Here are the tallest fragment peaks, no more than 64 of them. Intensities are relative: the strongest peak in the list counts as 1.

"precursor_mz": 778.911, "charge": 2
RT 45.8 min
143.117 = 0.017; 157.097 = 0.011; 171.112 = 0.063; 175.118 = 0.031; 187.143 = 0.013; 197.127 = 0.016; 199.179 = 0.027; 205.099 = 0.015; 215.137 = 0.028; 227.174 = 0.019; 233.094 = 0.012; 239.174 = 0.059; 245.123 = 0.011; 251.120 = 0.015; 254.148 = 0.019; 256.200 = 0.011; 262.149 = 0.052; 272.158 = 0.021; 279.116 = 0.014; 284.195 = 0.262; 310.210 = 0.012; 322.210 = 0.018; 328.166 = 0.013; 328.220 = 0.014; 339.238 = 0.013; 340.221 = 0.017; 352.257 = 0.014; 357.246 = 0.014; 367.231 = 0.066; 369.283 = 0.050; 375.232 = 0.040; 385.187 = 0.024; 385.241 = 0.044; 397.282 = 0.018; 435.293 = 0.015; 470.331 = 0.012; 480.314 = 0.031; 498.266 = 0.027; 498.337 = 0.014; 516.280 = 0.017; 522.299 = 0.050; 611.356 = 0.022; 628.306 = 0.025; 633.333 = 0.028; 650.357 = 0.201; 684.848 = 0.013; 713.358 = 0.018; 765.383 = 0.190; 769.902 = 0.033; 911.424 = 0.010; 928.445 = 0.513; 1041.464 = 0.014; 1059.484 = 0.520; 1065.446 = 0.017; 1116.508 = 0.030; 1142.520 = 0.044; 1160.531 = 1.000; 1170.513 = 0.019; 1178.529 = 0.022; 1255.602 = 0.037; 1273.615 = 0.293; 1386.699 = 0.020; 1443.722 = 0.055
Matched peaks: y1 +R (175.118) | y2 +S (262.149) | y3 +L (375.232) | y4 +F (522.299) | y5 +Q (650.357) | y6 +D (765.383) | y7 +Y (928.445) | y8 +M (1059.484) | y9 +T (1160.531) | y10 +L (1273.615) | y11 +L (1386.699) | y12 +G (1443.722) | b2 +LG (171.112) | b3 +L (284.195) | b4 +L (397.282) | y2-NH3 (245.123) | y5-NH3 (633.333) | y7-NH3 (911.424) | y9-H2O (1142.520) | y10-H2O (1255.602) | y10-H2O²⁺ (628.306) | y11-H2O²⁺ (684.848) | y12-H2O²⁺ (713.358) | b5-H2O (480.314) | b6-H2O (611.356) | a2 (143.117) | a3 (256.200) | a4 (369.283) | p-H2O²⁺ (769.902) | int LT-CO (187.143) | int LT-H2O (197.127) | int LL-CO (199.179) | int TM-CO (205.099) | int LT (215.137) | int LL (227.174) | int TM (233.094) | int LLT-H2O (310.210) | int LLT (328.220) | int GLLT (385.241)
ID: LGLLTMYDQFLSR
Chance of being right: 99%
Other contenders: -
Modified residues: none | Molecular formula: C71H113N17O20S | Cleavages seen: 12 of 12 | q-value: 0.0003 | Order taken from the database: none

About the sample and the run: Sampled organism(s): Arabidopsis thaliana. Digested with trypsin.